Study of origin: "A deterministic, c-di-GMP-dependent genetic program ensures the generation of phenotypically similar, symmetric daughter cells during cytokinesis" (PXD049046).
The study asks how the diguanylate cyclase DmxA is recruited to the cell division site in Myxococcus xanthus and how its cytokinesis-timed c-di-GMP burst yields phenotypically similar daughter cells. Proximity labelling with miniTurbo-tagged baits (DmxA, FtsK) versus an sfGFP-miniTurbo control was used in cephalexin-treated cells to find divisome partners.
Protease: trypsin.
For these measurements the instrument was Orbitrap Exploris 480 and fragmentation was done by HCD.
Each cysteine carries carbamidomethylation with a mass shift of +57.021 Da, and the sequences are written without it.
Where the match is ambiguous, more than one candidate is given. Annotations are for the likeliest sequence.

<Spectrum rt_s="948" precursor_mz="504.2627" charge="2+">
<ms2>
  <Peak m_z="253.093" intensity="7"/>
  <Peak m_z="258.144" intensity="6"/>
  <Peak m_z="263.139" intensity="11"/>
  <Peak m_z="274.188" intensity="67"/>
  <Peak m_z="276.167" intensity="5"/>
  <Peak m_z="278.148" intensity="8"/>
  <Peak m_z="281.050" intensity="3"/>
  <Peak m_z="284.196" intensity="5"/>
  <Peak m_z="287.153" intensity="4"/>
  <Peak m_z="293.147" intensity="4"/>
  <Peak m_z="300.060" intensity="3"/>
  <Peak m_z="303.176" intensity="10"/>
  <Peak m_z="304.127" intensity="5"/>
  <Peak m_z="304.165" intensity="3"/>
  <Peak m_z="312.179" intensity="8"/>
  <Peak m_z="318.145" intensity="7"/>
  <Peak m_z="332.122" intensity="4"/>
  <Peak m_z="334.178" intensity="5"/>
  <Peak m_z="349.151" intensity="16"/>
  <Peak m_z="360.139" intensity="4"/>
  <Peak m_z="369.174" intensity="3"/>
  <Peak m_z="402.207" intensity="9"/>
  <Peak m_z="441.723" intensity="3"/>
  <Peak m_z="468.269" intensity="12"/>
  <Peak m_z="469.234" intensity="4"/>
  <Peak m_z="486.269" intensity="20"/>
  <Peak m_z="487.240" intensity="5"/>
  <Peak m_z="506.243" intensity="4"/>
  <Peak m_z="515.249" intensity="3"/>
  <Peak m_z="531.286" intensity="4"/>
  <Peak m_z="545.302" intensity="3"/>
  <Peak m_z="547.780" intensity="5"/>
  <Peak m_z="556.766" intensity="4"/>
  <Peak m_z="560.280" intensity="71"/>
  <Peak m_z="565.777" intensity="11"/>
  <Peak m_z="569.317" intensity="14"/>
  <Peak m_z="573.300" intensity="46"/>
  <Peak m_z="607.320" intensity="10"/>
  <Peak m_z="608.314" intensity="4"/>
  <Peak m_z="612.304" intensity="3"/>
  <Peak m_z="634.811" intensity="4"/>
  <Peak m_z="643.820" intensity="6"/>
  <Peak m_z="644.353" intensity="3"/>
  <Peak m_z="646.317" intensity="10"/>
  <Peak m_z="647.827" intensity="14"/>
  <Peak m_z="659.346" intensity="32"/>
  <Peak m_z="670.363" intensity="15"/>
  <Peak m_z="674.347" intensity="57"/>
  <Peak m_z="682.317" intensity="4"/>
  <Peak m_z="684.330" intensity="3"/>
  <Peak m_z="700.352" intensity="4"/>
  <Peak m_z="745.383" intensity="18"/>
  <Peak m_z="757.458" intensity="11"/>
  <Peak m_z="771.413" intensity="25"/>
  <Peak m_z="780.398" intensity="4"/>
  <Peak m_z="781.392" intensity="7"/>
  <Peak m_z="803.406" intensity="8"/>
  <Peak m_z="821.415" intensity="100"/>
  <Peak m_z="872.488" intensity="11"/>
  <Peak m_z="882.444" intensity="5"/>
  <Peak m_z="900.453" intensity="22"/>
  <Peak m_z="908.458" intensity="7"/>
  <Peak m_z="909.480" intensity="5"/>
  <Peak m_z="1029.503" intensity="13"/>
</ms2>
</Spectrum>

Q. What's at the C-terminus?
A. That is arginine (R).

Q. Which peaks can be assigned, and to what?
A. 274.188 y2, 278.148 y5-H2O^2, 287.153 y5^2, 334.178 b3, 402.207 y7-H2O^2, 486.269 y4, 573.300 y5, 674.347 y6, 803.406 y7-H2O, 821.415 y7

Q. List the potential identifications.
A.
1. SVFTSPDVR [99%]
Looks chimeric with: ILGVTEETTTGVHR (3+, m/z 504.94): 284.196 b3, 312.179 y2, 468.269 y4, 569.317 y5, 670.363 y6, 771.413 y7, 900.453 y8, 1029.503 y9